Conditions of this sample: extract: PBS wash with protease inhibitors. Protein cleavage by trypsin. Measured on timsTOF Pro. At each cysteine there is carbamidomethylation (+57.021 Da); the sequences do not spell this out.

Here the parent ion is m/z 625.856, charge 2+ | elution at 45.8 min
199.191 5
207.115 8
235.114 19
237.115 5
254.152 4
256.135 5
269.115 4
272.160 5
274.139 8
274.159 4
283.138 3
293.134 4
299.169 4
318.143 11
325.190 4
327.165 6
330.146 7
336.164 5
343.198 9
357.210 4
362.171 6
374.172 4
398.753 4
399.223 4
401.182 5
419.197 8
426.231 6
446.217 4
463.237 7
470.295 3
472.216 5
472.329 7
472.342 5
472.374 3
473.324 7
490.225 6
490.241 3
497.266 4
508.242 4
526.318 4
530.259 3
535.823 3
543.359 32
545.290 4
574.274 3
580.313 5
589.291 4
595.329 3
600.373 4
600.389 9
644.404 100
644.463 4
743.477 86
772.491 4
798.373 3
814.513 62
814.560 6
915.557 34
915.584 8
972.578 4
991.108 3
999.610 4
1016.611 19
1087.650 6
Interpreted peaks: 472.329: y4 | 543.359: y5 +A | 644.404: y6 +T | 743.477: y7 +V | 814.513: y8 +A | 915.557: y9 +T | 1016.611: y10 +T | 1087.650: y11 +A | 508.242: b5 | 398.753: y8-18(2+) | 535.823: y11-17(2+) | 318.143: b3-18 | 419.197: b4-18 | 490.225: b5-18 | 589.291: b6-18 | 207.115: a2 | 254.152: internal TAV-18 | 272.160: internal TAV | 274.139: internal ATT | 343.198: internal AVTA
Proposed sequence: YATTAVTAAVLR(me), 85%; other, 15%
Formula: C56H95N15O17
Calculated monoisotopic mass: 1249.7030 Da
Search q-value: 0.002
Order taken from the database: A9-R12